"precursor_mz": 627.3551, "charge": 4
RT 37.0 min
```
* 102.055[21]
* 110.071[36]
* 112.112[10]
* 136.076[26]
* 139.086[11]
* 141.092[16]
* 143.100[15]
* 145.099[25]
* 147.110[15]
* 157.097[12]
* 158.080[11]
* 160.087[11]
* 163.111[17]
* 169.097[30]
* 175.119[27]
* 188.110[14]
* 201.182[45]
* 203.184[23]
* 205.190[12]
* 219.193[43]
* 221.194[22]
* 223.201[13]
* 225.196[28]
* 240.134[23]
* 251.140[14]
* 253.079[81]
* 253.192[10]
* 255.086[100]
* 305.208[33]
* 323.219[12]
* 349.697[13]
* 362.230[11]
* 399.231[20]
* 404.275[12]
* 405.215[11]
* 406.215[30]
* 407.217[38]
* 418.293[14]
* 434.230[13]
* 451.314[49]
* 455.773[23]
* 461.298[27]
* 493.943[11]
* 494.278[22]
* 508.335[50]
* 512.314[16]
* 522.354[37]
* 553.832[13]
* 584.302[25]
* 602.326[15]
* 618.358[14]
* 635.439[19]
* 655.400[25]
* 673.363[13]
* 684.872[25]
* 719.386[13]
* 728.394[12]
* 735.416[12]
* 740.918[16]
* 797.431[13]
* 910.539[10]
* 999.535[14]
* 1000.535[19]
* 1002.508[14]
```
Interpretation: [iTRAQ8plex]-GQAHVILTEDSSSEIIK[iTRAQ8plex]A
How sure: 99%
Competing matches: none found
Elemental formula: C95[13C]14H184N28[15N]2O36 | Calculated monoisotopic mass: 2505.3900 Da | Precursor error: +0.5 ppm | Bonds covered: 9 of 17 | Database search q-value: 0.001 | Protein match: Uncharacterized protein (C7M84_012059, A0A3R7PKR1) | Residues: 167-184 | Observed mass: 2505.391 Da
Fragment ions:
- 102.055: E immonium
- 110.071: H immonium
- 349.697: b4++
- 362.230: b1
- 399.231: b5++
- 455.773: b6++
- 512.314: b7++
- 522.354: y2
- 553.832: b8-H2O++
- 618.358: b9-H2O++
- 635.439: y3
- 684.872: b10++
- 719.386: b11-H2O++
- 728.394: b11++
- 910.539: b6
- 1000.535: y16-NH3++

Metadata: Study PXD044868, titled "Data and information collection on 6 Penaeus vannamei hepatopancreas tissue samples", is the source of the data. Species: Penaeus vannamei. Sample conditions: material: hepatopancreas; treatment: white spot syndrome virus infection; time: 12 h post infection. The protease used was trypsin. Instrument of acquisition: Q Exactive HF.